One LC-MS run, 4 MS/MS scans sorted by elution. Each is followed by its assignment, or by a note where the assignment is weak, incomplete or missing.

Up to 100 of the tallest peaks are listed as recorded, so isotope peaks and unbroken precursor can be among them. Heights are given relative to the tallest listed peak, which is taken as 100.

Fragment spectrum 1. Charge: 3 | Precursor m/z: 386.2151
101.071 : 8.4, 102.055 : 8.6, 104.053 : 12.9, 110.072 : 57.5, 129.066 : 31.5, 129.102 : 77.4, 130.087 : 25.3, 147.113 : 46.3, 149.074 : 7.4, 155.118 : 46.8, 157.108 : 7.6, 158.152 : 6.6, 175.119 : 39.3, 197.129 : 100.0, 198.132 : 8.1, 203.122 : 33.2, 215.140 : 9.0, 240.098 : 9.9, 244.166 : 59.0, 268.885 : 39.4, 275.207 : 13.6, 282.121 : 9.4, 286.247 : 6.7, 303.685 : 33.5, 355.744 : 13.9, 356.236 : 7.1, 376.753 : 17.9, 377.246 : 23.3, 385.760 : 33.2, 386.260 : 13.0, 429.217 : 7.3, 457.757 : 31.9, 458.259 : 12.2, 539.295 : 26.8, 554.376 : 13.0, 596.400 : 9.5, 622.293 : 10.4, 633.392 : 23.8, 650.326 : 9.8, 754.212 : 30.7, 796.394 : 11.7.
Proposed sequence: unidentified

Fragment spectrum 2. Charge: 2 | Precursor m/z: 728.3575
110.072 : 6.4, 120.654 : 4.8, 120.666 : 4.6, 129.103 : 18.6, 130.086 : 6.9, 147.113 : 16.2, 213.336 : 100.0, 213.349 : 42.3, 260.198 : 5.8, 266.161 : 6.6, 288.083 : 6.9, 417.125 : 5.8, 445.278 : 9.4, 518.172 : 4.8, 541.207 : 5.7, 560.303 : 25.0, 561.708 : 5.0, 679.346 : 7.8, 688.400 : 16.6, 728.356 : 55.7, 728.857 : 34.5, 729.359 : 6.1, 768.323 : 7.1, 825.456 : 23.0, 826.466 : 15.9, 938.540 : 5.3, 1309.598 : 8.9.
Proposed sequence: not identified

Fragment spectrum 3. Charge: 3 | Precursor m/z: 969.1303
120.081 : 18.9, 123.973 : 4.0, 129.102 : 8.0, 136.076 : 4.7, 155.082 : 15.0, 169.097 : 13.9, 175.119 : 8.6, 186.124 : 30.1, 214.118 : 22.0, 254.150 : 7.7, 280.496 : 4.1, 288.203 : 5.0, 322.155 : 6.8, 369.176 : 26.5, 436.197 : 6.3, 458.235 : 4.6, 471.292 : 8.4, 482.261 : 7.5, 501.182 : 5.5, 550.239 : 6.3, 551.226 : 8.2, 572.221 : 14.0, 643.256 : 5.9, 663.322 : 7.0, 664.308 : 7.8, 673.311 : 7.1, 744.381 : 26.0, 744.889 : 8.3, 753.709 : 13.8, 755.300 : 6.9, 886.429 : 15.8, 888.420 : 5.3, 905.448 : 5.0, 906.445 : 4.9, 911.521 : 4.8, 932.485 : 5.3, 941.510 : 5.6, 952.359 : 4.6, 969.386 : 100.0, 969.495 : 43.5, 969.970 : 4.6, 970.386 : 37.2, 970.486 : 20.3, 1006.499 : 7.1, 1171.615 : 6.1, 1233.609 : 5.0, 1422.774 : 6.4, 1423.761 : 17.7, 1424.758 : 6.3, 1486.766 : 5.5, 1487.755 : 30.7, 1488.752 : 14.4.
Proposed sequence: no reliable match

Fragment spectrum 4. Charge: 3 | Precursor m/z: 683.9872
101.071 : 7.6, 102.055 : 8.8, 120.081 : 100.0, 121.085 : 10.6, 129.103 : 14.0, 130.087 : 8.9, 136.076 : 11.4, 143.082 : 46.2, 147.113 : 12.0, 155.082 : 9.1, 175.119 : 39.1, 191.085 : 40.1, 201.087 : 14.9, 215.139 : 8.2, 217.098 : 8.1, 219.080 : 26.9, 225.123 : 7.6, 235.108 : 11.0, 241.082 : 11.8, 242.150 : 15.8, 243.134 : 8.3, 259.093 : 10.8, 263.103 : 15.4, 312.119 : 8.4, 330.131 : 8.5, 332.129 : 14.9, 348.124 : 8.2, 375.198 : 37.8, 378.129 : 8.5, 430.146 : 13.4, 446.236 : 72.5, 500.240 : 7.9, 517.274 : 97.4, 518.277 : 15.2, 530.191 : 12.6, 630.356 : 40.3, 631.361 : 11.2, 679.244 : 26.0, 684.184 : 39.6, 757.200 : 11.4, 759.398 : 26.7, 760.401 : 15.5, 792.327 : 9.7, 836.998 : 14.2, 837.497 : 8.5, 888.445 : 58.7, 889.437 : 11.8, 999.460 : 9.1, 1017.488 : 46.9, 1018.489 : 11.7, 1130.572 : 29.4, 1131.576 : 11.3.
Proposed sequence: unassigned

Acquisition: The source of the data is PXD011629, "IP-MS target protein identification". The sample: material: SDS-PAGE gel band of immunoprecipitate; treatment: immunoprecipitation with monoclonal antibody; extract: antibody pull-down, in-gel digest. Proteins were digested with trypsin. Method used for fragmentation: HCD.